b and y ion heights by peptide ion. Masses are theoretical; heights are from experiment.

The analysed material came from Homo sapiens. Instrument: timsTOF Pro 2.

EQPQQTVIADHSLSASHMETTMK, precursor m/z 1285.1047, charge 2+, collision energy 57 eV
611.278	999	b5
811.394	274	b7
964.423	844	y8
1110.543	749	b10
1122.492	916	y10
1334.634	987	b12

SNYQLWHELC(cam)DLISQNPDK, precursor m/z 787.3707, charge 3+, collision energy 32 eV
202.082	263	b2
359.193	356	y3
365.146	328	b3
473.235	611	y4
493.204	639	b4
601.294	275	y5
606.288	498	b5
666.296	728	b10(2+)
688.326	999	y6
716.343	360	y12(2+)
723.809	498	b11(2+)
780.351	445	b12(2+)
784.872	602	y13(2+)
801.410	631	y7
836.893	469	b13(2+)
877.912	89	y14(2+)
914.494	538	y8
934.454	643	y15(2+)
998.483	384	y16(2+)
1001.460	433	b16(2+)
1029.521	267	y9
1058.469	356	b8
1080.015	392	y17(2+)
1171.553	344	b9
1302.636	259	y11
1446.611	182	b11

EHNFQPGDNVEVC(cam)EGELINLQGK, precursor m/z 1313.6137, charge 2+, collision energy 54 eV
332.193	656	y3
381.152	976	b3
528.220	686	b4
559.320	236	y5
656.279	999	b5
785.488	747	y7
914.531	458	y8
971.552	496	y9
1655.675	313	b14

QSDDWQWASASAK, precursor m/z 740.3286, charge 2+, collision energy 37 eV
218.150	305	y2
305.182	784	y3
331.125	445	b3
376.219	395	y4
446.152	509	b4
463.251	455	y5
534.288	999	y6
632.231	654	b5
720.367	739	y7
848.426	450	y8
946.369	190	b7
1017.406	350	b8
1034.505	425	y9
1264.559	125	y11

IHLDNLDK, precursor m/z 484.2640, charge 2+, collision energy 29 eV
251.150	627	b2
364.234	430	b3
479.261	999	b4
593.304	377	b5
604.294	478	y5
717.378	691	y6
854.437	404	y7

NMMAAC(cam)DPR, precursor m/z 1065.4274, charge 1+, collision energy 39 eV
272.172	897	y2
377.131	999	b3
448.168	860	b4
689.304	768	y6
794.263	416	b7

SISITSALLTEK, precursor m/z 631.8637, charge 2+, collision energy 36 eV
201.123	695	b2
288.155	614	b3
377.203	853	y3
490.287	783	y4
502.287	999	b5
603.371	409	y5
674.408	362	y6
761.440	76	y7
862.488	350	y8
975.572	327	y9
987.572	345	b10
1062.604	894	y10

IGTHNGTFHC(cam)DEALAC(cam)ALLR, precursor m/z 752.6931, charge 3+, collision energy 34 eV
409.219	405	b4
472.324	633	y4
483.233	744	b9(2+)
523.262	542	b5
580.284	405	b6
620.762	999	b11(2+)
632.355	725	y5
681.331	568	b7
685.283	431	b12(2+)
703.392	718	y6
720.802	731	b13(2+)
777.344	659	b14(2+)
812.862	725	b15(2+)
816.476	777	y7
828.400	392	b8
867.409	281	y15(2+)
887.513	424	y8
924.430	738	y16(2+)
965.459	444	b9
1016.556	516	y9
1131.583	973	y10
1676.788	59	y14

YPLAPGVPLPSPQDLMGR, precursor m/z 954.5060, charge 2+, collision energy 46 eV
374.207	494	b3
445.245	999	b4
476.265	358	y4
542.297	162	b5
591.292	426	y5
599.319	264	b6
698.387	415	b7
816.403	377	y7
903.435	366	y8
908.524	535	b9
1000.488	381	y9
1210.625	222	y11
1366.715	211	y13
1463.767	147	y14
1647.889	275	y16

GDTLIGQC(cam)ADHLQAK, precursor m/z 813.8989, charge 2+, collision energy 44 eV
274.103	834	b3
387.187	999	b4
500.271	640	b5
596.352	568	y5
942.446	375	y8
1127.526	386	y10

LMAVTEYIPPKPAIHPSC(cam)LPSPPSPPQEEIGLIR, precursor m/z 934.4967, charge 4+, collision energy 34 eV
458.309	277	y4
516.285	547	b5
576.325	971	y10(2+)
645.328	508	b6
700.435	350	y6
716.893	999	y13(2+)
808.391	237	b7
829.478	728	y7
921.475	361	b8
957.536	333	y8
1054.589	655	y9
1151.642	367	y10
1152.100	474	b21(2+)
1238.674	497	y11
1292.669	807	b24(2+)

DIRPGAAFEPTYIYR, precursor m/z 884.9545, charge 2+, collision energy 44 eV
385.219	472	b3
614.330	317	y4
812.430	635	y6
828.436	999	b8
941.473	594	y7
957.479	446	b9
1088.541	351	y8
1159.578	425	y9
1384.690	607	y12